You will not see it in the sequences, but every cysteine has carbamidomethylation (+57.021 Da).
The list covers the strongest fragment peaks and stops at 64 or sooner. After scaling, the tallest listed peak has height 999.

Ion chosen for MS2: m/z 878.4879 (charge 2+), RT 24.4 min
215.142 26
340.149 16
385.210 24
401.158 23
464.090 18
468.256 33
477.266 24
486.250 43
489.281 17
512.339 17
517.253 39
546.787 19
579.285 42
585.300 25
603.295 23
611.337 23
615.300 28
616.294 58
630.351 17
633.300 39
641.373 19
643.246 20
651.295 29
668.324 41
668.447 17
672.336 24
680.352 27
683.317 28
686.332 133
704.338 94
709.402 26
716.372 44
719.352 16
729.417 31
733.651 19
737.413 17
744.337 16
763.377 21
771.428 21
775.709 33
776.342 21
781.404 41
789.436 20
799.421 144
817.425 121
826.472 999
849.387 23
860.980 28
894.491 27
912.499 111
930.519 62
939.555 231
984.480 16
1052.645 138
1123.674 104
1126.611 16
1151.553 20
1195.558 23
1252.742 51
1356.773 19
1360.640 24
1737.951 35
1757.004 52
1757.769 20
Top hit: TITSTEALLPVLDQVR (prob. 99%)
Elemental formula: C77H134N20O26; Calculated monoisotopic mass: 1754.9778 Da; Backbone bonds with an ion: 8 of 15; Observed mass: 1754.961 Da
Peak identities: b2 at 215.142 | b4-H2O at 385.210 | b5-H2O at 486.250 | b6-H2O at 615.300 | y5 at 630.351 | b6 at 633.300 | b7-H2O at 686.332 | b7 at 704.338 | y6 at 729.417 | y14++ at 771.428 | b8-H2O at 799.421 | b8 at 817.425 | y7 at 826.472 | b9-H2O at 912.499 | b9 at 930.519 | y8 at 939.555 | y9 at 1052.645 | y10 at 1123.674 | b11 at 1126.611 | y11 at 1252.742

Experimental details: Digestion protease: trypsin. Measured on timsTOF Pro.